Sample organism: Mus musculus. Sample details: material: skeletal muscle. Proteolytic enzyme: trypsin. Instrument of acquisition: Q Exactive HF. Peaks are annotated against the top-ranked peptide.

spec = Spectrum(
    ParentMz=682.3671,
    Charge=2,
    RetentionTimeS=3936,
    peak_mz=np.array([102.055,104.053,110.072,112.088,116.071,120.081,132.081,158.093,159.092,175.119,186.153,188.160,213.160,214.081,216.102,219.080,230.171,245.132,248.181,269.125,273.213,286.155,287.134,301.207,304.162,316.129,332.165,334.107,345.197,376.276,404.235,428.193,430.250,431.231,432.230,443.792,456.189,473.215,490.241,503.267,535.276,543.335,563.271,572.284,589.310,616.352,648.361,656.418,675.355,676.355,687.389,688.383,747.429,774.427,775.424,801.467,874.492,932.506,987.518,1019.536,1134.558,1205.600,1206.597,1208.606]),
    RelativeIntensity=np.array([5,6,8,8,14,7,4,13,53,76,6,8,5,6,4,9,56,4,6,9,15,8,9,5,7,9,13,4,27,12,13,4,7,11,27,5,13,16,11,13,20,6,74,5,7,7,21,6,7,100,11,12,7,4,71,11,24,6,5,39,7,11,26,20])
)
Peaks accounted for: Imm-E 102.055, Imm-M 104.053, Imm-R-17 112.088, y1-17 158.093, Imm-W 159.092, y1 175.119, IV internal 213.160, SM internal 219.080, cleaved tag 230.171, MI internal 245.132, VW internal 286.155, y2-17 287.134, y2 304.162, WE internal 316.129, SMI internal 332.165, b1 345.197, a2 404.235, SMIV internal 431.231, b2 432.230, y3-17 473.215, y3 490.241, a3 535.276, b3 563.271, y4-17 572.284, y4 589.310, a4 648.361, b4 676.355, y5 688.383, a5 747.429, b5 775.424, y6 801.467, b6 874.492, y7 932.506, y8 1019.536
Possible identities: {"(tmt)-DSMIVVWER": "99%"}
Modified residues: a TMT 6/10/11-plex tag on the N-terminus
Calculated monoisotopic mass: 1362.7169 Da
Taxon: Mus musculus
Observed mass: 1362.720 Da